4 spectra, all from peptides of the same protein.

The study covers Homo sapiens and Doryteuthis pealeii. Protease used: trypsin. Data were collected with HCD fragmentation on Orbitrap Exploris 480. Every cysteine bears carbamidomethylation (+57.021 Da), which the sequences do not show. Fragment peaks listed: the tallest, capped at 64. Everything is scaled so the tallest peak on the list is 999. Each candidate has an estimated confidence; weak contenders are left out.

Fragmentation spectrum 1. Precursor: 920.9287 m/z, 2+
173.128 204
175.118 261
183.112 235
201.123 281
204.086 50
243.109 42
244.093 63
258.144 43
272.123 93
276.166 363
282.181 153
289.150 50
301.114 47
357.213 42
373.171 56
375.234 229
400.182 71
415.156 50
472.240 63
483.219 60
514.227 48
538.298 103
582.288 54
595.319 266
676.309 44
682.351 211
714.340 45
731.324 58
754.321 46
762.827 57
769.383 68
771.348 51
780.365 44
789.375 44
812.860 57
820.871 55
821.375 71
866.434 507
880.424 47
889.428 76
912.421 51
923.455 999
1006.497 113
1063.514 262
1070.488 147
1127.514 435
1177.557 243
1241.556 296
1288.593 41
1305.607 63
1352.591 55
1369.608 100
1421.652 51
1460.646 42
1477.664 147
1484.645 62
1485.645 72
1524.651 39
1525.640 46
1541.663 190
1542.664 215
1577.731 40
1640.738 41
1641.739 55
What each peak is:
175.118	y1 +R
276.166	y2 +T
375.234	y3 +V
538.298	y4 +Y
595.319	y5 +G
682.351	y6 +S
769.383	y7 +S
866.434	y8 +P
923.455	y9 +G
1070.488	y10 +M[Oxidation]
1127.514	y11 +G
1241.556	y12 +N
1369.608	y13 +Q
1484.645	y14 +D
1541.663	y15 +G
1640.738	y16 +V
820.871	y16^2
201.123	b2 +VT
357.213	b4 +VG
472.240	b5 +D
714.340	b7 +QN
1006.497	y10-CH4SO
1063.514	y11-CH4SO
1177.557	y12-CH4SO
1305.607	y13-CH4SO
1352.591	y13-NH3
676.309	y13-H2O^2
1477.664	y15-CH4SO
762.827	y15-NH3^2
183.112	b2-H2O
282.181	b3-H2O
582.288	b6-H2O
173.128	a2
912.421	precursor-NH3^2
243.109	internal QN
244.093	internal DQ
258.144	internal TVG
272.123	internal VGD
301.114	internal GDQ
373.171	internal TVGD
400.182	internal VGDQ
415.156	internal GDQN
821.375	y16^2 13C
1485.645	y14 13C
1542.664	y15 13C
1641.739	y16 13C
Rank 1: VTVGDQNGM[Oxidation]GPSSGYVTR
P(correct): 0.99
Alternatives: none

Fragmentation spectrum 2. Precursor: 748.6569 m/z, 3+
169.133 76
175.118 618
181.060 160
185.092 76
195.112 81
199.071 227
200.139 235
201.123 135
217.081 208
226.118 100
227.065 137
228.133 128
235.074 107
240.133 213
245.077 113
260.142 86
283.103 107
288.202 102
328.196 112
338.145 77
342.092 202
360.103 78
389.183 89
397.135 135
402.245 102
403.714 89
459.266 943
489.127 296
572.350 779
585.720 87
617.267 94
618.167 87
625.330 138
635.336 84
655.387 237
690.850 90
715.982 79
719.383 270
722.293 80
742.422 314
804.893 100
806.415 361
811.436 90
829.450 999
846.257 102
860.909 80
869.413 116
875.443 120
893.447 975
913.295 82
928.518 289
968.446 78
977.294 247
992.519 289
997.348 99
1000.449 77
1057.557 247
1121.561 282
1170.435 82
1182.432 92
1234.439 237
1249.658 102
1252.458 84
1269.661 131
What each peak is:
175.118	y1 +R
288.202	y2 +L
402.245	y3 +N
459.266	y4 +G
572.350	y5 +I
719.383	y6 +M[Oxidation]
806.415	y7 +S
403.714	y7^2
893.447	y8 +S
992.519	y9 +V
1121.561	y10 +E
1249.658	y11 +K
625.330	y11^2
690.850	y12^2 +M
804.893	y14^2 +NN
869.413	y15^2 +E
1000.449	y17^2 +DM[Oxidation]
245.077	b2 +ED
360.103	b3 +D
655.387	y6-CH4SO
742.422	y7-CH4SO
829.450	y8-CH4SO
875.443	y8-H2O
928.518	y9-CH4SO
1057.557	y10-CH4SO
860.909	y15-NH3^2
968.446	y17-CH4SO^2
227.065	b2-H2O
342.092	b3-H2O
489.127	b4-H2O
618.167	b5-H2O
846.257	b7-H2O
977.294	b8-H2O
1234.439	b10-H2O
217.081	a2
200.139	internal NL-CO
228.133	internal NL
235.074	internal SM[Oxidation]
260.142	internal MK
389.183	internal MKE
Rank 1: EDDM[Oxidation]ENNMKEVSSM[Oxidation]IGNLR
P(correct): 0.99
Alternatives: none

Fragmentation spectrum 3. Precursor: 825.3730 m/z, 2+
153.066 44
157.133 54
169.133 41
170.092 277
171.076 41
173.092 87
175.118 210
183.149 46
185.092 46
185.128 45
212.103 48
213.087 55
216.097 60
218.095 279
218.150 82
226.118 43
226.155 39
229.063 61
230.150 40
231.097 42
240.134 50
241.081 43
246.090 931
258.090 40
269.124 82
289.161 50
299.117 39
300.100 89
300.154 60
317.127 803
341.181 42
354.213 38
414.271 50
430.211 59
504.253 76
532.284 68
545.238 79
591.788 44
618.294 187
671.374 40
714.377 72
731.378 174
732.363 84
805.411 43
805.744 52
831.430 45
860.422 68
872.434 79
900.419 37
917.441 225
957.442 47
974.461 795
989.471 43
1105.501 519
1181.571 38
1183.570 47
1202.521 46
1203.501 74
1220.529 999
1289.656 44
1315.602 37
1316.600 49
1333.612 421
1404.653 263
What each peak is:
175.118	y1 +R
289.161	y2 +N
504.253	y4 +SQ
917.441	y8
974.461	y9 +G
1105.501	y10 +M
1220.529	y11 +D
1333.612	y12 +I
1404.653	y13 +A
246.090	b2 +NM
317.127	b3 +A
430.211	b4 +I
545.238	b5 +D
900.419	y8-NH3
957.442	y9-NH3
1202.521	y11-H2O
1203.501	y11-NH3
1315.602	y12-H2O
229.063	b2-NH3
299.117	b3-H2O
300.100	b3-NH3
218.095	a2
157.133	internal AI-CO
185.128	internal AI
216.097	internal SQ
300.154	internal AID
1316.600	y12-H2O 13C
Rank 1: NMAIDMGNEIGSQNR
P(correct): 0.99
Alternatives: none

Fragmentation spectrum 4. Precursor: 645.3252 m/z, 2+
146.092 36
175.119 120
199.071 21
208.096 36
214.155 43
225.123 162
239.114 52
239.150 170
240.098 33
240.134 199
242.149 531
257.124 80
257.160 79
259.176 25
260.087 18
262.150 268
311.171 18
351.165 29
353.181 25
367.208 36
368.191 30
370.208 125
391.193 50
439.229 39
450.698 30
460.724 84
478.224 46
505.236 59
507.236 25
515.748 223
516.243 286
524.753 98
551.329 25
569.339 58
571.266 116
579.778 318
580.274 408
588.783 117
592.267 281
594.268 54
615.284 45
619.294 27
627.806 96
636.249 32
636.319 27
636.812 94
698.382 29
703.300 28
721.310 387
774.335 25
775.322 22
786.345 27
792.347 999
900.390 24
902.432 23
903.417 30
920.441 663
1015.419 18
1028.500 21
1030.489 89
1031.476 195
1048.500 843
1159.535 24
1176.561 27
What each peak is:
175.119	y1 +R
262.150	y2 +S
391.193	y3 +E
505.236	y4 +N
592.267	y5 +S
721.310	y6 +E
792.347	y7 +A
920.441	y8 +K
460.724	y8^2
1048.500	y9 +Q
524.753	y9^2
1176.561	y10 +Q
588.783	y10^2
242.149	b2 +IQ
370.208	b3 +Q
569.339	b5 +KA
698.382	b6 +E
1028.500	b9 +SNE
703.300	y6-H2O
774.335	y7-H2O
775.322	y7-NH3
902.432	y8-H2O
903.417	y8-NH3
1030.489	y9-H2O
1031.476	y9-NH3
515.748	y9-H2O^2
516.243	y9-NH3^2
1159.535	y10-NH3
579.778	y10-H2O^2
580.274	y10-NH3^2
225.123	b2-NH3
353.181	b3-NH3
551.329	b5-H2O
214.155	a2
636.319	precursor-H2O^2
636.812	precursor-NH3^2
257.124	internal QQ
257.160	internal QK
Rank 1: IQQKAESNESR
P(correct): 0.99
Alternatives: none

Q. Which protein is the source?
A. Synaptosomal-associated protein (Q8T3S4, Doryteuthis pealeii).

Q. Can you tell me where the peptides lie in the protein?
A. VTVGDQNGMGPSSGYVTR (126-143), EDDMENNMKEVSSMIGNLR (150-168), NMAIDMGNEIGSQNR (169-183), IQQKAESNESR (188-198).

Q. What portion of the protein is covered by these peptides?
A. 30% coverage, from 63 of 212 residues.